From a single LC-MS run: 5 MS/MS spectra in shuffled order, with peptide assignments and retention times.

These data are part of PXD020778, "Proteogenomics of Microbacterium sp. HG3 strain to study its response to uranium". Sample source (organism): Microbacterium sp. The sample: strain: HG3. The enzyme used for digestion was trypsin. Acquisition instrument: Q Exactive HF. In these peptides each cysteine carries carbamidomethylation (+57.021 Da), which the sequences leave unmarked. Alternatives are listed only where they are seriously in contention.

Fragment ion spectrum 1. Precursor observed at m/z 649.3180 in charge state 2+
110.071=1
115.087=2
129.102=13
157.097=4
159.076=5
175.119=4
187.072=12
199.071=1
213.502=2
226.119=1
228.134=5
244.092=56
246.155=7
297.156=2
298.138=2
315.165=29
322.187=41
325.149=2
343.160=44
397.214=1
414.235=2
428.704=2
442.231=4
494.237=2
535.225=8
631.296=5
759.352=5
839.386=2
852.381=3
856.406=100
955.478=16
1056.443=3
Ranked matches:
1. DAGVVPGAHGDFR (99%)
Annotated peaks: 110.071 (imm. H); 129.102 (int GV-CO); 157.097 (int GV); 159.076 (a2); 175.119 (y1); 187.072 (b2); 226.119 (int PGA); 228.134 (int AGV); 244.092 (b3); 315.165 (a4); 322.187 (y2); 325.149 (b4-H2O); 343.160 (b4); 414.235 (a5); 428.704 (y8(2+)); 442.231 (b5); 494.237 (y4); 535.225 (int PGAHGD); 631.296 (y5); 759.352 (y7); 839.386 (y8-NH3); 856.406 (y8); 955.478 (y9)
RT: 29.1 min

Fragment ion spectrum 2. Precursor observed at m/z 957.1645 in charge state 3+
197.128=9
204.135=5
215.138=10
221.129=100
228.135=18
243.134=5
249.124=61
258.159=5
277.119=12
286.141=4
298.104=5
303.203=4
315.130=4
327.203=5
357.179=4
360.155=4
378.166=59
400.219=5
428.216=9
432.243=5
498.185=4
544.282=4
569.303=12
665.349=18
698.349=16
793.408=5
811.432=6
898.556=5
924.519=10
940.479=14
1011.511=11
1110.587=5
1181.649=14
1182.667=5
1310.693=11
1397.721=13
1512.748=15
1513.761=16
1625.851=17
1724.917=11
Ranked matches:
1. TFEIAADGIVQVLDSEGTVLIEHEVGK (99%)
Annotated peaks: 204.135 (y2); 215.138 (int EI-CO); 221.129 (a2); 228.135 (int VQ); 243.134 (int EI); 249.124 (b2); 277.119 (int FE); 286.141 (int DGI); 303.203 (y3); 315.130 (int AADG); 327.203 (int VQV); 357.179 (int ADGI); 360.155 (b3-H2O); 378.166 (b3); 432.243 (y4); 544.282 (b5-H2O); 569.303 (y5); 698.349 (y6); 793.408 (y7-H2O); 811.432 (y7); 924.519 (y8); 1110.587 (y21-NH3(2+)); 1181.649 (y11); 1310.693 (y12); 1397.721 (y13); 1512.748 (y14); 1513.761 (y14 M+1); 1625.851 (y15); 1724.917 (y16)
RT: 128.1 min

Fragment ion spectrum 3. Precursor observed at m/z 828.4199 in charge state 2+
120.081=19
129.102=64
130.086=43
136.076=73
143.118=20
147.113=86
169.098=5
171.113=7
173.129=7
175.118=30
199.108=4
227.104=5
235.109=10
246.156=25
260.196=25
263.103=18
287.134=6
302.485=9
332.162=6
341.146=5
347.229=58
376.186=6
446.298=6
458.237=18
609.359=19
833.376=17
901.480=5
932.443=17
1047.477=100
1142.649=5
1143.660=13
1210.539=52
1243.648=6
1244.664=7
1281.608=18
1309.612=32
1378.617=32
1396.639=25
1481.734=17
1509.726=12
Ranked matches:
1. DFLARDDVDYVSIK (99%)
Annotated peaks: 120.081 (imm. F); 129.102 (y1-H2O); 130.086 (y1-NH3); 136.076 (imm. Y); 147.113 (y1); 235.109 (a2); 260.196 (y2); 263.103 (b2); 347.229 (y3); 376.186 (b3); 446.298 (y4); 609.359 (y5); 833.376 (b7); 932.443 (b8); 1047.477 (b9); 1210.539 (b10); 1281.608 (a11); 1309.612 (b11); 1378.617 (b12-H2O); 1396.639 (b12); 1481.734 (a13); 1509.726 (b13)
RT: 68.3 min

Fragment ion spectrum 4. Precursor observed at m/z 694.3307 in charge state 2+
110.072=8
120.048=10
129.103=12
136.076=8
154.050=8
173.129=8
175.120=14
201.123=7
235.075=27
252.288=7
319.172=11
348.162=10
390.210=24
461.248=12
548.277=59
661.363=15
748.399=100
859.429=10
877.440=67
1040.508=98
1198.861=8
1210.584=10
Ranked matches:
1. ISM[+15.9949]YESLSAASGR (99%)
Annotated peaks: 136.076 (imm. Y); 173.129 (a2); 175.120 (y1); 201.123 (b2); 235.075 (int SM[+15.9949]); 319.172 (y3); 348.162 (b3); 390.210 (y4); 461.248 (y5); 548.277 (y6); 661.363 (y7); 748.399 (y8); 859.429 (y9-H2O); 877.440 (y9); 1040.508 (y10)
RT: 33.6 min

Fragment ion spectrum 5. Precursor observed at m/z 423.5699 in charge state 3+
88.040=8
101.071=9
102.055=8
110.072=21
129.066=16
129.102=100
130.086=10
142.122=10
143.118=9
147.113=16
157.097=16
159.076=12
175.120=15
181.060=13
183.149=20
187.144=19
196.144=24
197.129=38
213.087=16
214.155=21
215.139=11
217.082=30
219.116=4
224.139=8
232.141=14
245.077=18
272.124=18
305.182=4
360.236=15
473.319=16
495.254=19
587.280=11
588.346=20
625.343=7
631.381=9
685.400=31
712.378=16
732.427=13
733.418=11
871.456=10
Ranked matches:
1. QIGVDAPDLKGR (99%)
Annotated peaks: 88.040 (imm. D); 101.071 (a1); 175.120 (y1); 214.155 (a2); 224.139 (b2-H2O); 232.141 (y2); 272.124 (int GVD); 360.236 (y3); 473.319 (y4); 495.254 (b5-H2O); 588.346 (y5); 685.400 (y6); 871.456 (y8)
RT: 29.8 min